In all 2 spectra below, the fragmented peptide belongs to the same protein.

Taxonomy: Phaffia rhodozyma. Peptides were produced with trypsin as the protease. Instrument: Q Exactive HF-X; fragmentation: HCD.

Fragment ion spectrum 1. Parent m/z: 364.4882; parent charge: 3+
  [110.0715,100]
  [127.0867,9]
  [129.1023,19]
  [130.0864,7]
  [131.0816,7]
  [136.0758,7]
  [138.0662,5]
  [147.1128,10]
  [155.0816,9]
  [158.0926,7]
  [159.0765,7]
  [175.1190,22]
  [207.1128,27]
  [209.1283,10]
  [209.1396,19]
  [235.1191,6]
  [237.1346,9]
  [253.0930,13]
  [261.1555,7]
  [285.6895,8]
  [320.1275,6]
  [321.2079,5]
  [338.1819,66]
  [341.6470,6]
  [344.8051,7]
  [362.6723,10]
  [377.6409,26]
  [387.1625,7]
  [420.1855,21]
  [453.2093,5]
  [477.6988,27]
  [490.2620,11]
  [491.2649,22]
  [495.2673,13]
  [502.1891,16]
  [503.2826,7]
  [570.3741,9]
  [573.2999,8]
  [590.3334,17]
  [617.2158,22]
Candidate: HDDRDDYR [99%]
Explained peaks:
110.0715	Imm-H
136.0758	Imm-Y
158.0926	y1-NH3
175.1190	y1
253.0930	b2
320.1275	b5(2+)
338.1819	y2
362.6723	y5(2+)
377.6409	b6(2+)
387.1625	internal DDR
420.1855	y6(2+)
453.2093	y3
477.6988	y7(2+)
502.1891	internal DDRD

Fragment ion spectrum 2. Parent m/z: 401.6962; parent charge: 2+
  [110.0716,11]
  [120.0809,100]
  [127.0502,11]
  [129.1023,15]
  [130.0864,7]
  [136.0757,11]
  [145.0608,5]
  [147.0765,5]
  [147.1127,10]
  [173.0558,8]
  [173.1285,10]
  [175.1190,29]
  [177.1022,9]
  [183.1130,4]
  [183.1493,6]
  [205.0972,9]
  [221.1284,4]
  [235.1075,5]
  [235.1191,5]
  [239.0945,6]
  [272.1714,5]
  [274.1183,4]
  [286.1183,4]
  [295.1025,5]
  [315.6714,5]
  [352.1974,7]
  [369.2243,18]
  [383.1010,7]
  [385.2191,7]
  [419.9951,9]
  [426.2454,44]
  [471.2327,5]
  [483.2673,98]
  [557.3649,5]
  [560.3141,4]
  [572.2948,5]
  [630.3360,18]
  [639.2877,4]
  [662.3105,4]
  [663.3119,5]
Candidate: GDFGGPPR [99%]
Explained peaks:
120.0809	Imm-F
145.0608	a2
173.0558	b2
175.1190	y1
177.1022	internal FG-CO
205.0972	internal FG
272.1714	y2
315.6714	y6(2+)
352.1974	y3-NH3
369.2243	y3
426.2454	y4
483.2673	y5
630.3360	y6

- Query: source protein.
  Alternative splicing factor SRp55/B52/SRp75 (RRM superfamily) (A0A0F7SQE2).

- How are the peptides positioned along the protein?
  GDFGGPPR (83-90), HDDRDDYR (208-215).

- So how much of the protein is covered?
  Together they cover 16 out of 344 residues (5%).